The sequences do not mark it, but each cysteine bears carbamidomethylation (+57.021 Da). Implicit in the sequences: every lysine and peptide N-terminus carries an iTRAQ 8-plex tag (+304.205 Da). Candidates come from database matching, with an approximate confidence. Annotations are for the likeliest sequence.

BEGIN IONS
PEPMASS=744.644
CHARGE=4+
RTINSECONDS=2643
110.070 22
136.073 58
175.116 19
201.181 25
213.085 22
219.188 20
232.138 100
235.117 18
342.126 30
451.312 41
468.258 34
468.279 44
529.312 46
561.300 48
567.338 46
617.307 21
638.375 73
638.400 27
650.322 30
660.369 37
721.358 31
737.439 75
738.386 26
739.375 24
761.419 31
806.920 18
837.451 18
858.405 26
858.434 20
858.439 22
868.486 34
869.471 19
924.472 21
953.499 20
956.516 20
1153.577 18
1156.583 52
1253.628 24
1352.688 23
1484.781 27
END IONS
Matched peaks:
175.116: y1
232.138: y2
561.300: y5
660.369: y6
761.419: y7
924.472: y8
1153.577: y11
468.279: b1
567.338: b2
638.375: b3
737.439: b4
868.486: b5
1484.781: b11
806.920: b12(2+)
953.499: b15-H2O(2+)
235.117: PH internal
110.070: H immonium
136.073: Y immonium
Proposed peptides:
#1 YVAVMPPHIGDQPLTGAYTVTLDGR (99%)
Modifications: only the fixed ones
Share of listed intensity explained: 54%
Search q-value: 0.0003
Protein's organism: Mus musculus
Neutral mass: 2974.547 Da
Order not fixed by the main ion series: P6-D11, P13-L14, T15-A17, T21-D23

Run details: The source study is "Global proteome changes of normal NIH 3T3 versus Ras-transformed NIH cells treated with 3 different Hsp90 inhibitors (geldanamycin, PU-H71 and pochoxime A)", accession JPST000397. Sampled organism(s): Mus musculus. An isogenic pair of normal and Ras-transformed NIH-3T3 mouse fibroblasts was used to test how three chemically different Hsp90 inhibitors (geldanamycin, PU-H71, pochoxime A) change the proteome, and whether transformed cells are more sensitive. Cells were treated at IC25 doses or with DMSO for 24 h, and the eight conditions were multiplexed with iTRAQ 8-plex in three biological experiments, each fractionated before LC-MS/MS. Conditions of this sample: material: cultured fibroblast cells; time: 24 h treatment; medium: DMEM with 10% fetal bovine serum; mixed in run: normal NIH-3T3 and Ras-transformed NIH-3T3 cells treated with vehicle (DMSO), geldanamycin, PU-H71 or pochoxime A. Enzyme used for proteolysis: trypsin. Spectrometer: TripleTOF 5600.